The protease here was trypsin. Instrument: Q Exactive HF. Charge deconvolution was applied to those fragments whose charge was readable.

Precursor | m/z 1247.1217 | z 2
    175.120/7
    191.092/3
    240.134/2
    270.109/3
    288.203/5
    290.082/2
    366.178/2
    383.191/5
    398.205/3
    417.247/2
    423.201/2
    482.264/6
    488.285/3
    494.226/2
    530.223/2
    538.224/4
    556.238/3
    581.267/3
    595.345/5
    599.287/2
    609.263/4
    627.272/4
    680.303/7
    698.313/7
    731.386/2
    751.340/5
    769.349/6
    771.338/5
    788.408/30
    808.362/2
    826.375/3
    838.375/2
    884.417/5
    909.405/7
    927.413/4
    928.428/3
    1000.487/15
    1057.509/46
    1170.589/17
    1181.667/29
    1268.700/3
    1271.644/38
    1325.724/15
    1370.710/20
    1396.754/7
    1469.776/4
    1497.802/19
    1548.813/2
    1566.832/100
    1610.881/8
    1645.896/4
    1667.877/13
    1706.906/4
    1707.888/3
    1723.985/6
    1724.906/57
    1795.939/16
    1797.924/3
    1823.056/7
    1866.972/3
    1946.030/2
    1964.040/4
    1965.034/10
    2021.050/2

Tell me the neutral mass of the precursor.
2492.229 Da, obtained as 2 × (m/z − 1.00728).

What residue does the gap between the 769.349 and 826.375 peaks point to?
Peak-to-peak difference 57.026; matches glycine (G), residue mass 57.021.

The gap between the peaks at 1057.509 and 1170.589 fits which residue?
The spacing of 113.080 matches leucine or isoleucine (L/I), whose residue mass is 113.084.

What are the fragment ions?
1566.832 -> y15; 1724.906 -> y17; 1057.509 -> y10; 1271.644 -> y12; 788.408 -> y7; 1370.710 -> y13; 1170.589 -> y11; 1795.939 -> y18; 1000.487 -> y9; 1667.877 -> y16; 698.313 -> b9; 680.303 -> b9-H2O; 909.405 -> b12-H2O; 175.120 -> y1; 769.349 -> b10; 288.203 -> y2; 383.191 -> LGPD internal; 751.340 -> b10-H2O; 1469.776 -> y14; 927.413 -> b12; 609.263 -> b8-H2O; 627.272 -> b8; 1706.906 -> y17-H2O; 1964.040 -> y20; 270.109 -> GPD internal; 1707.888 -> y17-NH3; 1866.972 -> y19; 398.205 -> PAAGT internal; 826.375 -> b11; 488.285 -> y4; 417.247 -> y3; 240.134 -> PAA internal; 1548.813 -> y15-H2O; 530.223 -> b7; 2021.050 -> y21; 731.386 -> y6; 808.362 -> b11-H2O; 1946.030 -> y20-H2O

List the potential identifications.
AAADGSGPAAGTPVVTLGPDGGWAELR
Certainty: very high

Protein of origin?
Zinc-type alcohol dehydrogenase-like protein (SRIMR7_35240, A0ABY3ZDF2), residues 67 to 93.

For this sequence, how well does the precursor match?
The theoretical m/z is 1247.1221, which gives an error of -0.3 ppm.

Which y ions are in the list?
y1, y2, y3, y4, y6, y7, y9, y10, y11, y12, y13, y14, y15, y16, y17, y18, y19, y20 and y21.

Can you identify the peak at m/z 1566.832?
m/z 1566.832, ion y15, the last 15 residues (PVVTLGPDGGWAELR), charge 1+.